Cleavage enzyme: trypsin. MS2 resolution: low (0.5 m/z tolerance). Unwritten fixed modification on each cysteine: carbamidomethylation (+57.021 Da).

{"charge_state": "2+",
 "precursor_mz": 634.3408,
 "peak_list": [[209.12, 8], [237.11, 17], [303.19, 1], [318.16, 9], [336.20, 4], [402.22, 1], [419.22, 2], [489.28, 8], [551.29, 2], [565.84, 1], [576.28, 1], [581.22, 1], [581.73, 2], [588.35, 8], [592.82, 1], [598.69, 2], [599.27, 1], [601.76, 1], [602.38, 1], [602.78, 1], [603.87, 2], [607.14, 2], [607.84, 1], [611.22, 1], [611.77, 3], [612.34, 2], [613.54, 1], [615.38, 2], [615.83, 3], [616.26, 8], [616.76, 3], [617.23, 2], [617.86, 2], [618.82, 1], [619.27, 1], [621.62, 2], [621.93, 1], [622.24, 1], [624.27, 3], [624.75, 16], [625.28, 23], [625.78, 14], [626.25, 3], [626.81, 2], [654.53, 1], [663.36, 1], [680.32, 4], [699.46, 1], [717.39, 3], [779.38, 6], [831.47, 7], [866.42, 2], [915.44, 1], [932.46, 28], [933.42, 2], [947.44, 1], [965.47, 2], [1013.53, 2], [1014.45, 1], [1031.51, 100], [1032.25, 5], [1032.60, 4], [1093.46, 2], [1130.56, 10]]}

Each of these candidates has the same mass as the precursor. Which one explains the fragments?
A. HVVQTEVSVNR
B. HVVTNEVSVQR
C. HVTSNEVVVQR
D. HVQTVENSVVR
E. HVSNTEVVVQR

B - HVVTNEVSVQR. Matching b and y ions: 8 for A, 18 for B, 9 for C, 6 for D and 9 for E.

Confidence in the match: 99%
Fragment matches: 1031.51 y9; 932.46 y8; 625.28 precursor-H2O++; 237.11 b2; 1130.56 y10; 318.16 b3-H2O; 588.35 y5; 209.12 a2; 489.28 y4; 831.47 y7; 779.38 b7; 336.20 b3; 680.32 b6; 717.39 y6; 933.42 y8 isotope